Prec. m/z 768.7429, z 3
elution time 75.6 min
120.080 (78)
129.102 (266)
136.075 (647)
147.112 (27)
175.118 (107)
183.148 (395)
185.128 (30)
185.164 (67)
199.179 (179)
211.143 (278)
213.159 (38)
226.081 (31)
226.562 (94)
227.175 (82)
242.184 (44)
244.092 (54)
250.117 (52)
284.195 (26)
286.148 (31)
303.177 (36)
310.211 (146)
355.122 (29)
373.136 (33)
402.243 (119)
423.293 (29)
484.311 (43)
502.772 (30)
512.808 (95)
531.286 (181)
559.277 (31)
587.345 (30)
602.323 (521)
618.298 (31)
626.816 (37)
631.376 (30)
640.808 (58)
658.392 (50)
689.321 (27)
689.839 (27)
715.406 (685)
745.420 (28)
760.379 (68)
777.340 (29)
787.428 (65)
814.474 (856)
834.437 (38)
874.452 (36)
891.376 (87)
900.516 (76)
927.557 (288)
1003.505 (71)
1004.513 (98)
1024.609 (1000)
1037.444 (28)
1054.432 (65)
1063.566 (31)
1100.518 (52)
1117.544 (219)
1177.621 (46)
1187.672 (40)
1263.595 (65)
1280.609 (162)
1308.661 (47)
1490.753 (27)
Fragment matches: 175.118 is y1 | 303.177 is y2 | 402.243 is y3 | 531.286 is y4 | 602.323 is y5 | 715.406 is y6 | 814.474 is y7 | 927.557 is y8 | 1024.609 is y9 | 512.808 is y9++ | 1187.672 is y10 | 227.175 is b2 | 484.311 is b4 | 631.376 is b5 | 745.420 is b6 | 1003.505 is b8 | 1117.544 is b9 | 559.277 is b9++ | 1280.609 is b10 | 640.808 is b10++ | 1490.753 is b12 | 286.148 is y2-NH3 | 1100.518 is b9-NH3 | 199.179 is a2 | 183.148 is internal PI-CO | 185.128 is internal IA | 185.164 is internal IV-CO | 211.143 is internal PI | 213.159 is internal IV | 226.081 is internal NE-H2O | 242.184 is internal LK | 244.092 is internal NE | 284.195 is internal VIA | 310.211 is internal PIV | 355.122 is internal NEE-H2O | 373.136 is internal NEE | 423.293 is internal PIVI | 120.080 is imm(F) | 136.075 is imm(Y)
Candidate sequences:
#1 ILKEFNEENYPIVIAEVQR - 99%
Mods: none; Elemental formula: C105H166N26O32; Calculated mass: 2303.2161 Da; Bonds covered: 15 of 18; Source protein: Tetratricopeptide repeat protein (Ferpe_1284, H9UCX1); Protein positions: 99-117; Protein's organism: Fervidobacterium pennivorans; Observed mass: 2303.207 Da
Likely co-fragmented peptide: QTMNYLEAGIELR (2+), giving 587.345 is y5 | 787.428 is y7 | 900.516 is y8 | 1063.566 is y9 | 1177.621 is y10 | 1308.661 is y11

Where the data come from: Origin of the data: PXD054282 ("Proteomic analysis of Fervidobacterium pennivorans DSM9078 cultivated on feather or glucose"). This sample is of Fervidobacterium pennivorans DSM 9078 origin. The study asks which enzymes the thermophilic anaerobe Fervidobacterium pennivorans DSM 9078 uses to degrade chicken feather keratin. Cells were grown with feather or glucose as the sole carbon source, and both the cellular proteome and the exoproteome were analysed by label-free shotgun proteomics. Sample conditions: strain: DSM 9078; genome: CP003260. Digestion was done with trypsin. Spectra from Orbitrap Exploris 480.